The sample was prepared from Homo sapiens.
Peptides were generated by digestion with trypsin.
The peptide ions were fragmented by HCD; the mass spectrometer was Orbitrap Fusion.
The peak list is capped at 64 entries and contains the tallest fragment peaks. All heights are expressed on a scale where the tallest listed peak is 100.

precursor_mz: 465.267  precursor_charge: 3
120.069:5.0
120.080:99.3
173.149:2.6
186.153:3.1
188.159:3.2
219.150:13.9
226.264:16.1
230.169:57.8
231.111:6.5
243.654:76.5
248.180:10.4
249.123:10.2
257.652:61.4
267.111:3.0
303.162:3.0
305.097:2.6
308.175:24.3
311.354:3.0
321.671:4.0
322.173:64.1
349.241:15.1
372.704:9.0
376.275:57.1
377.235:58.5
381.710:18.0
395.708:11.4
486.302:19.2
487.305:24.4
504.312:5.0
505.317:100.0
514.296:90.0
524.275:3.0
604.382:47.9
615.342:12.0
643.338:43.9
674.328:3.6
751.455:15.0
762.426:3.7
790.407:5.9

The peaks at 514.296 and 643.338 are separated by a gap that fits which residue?
Observed difference: 129.042. Matching residue: glutamate (E). Residue mass: 129.043.

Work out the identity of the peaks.
mz,ion
376.28,y1
505.32,y2
604.38,y3
751.46,y4
377.24,b1
514.30,b2
257.65,b2^2
643.34,b3
322.17,b3^2
790.41,b4
395.71,b4^2
487.31,y2-H2O
349.24,a1
486.30,a2
615.34,a3
267.11,int(HE)
120.08,imm F
230.17,intact tag

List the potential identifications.
[+229.1629]-FHEFVEK[+229.1629] (0.99)

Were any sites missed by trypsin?
Count: 0.

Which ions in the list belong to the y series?
y1, y2, y3 and y4.

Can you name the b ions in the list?
b1, b2, b3 and b4.

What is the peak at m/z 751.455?
m/z 751.455 is identified as y4, representing the last 4 residues (FVEK), charge 1+.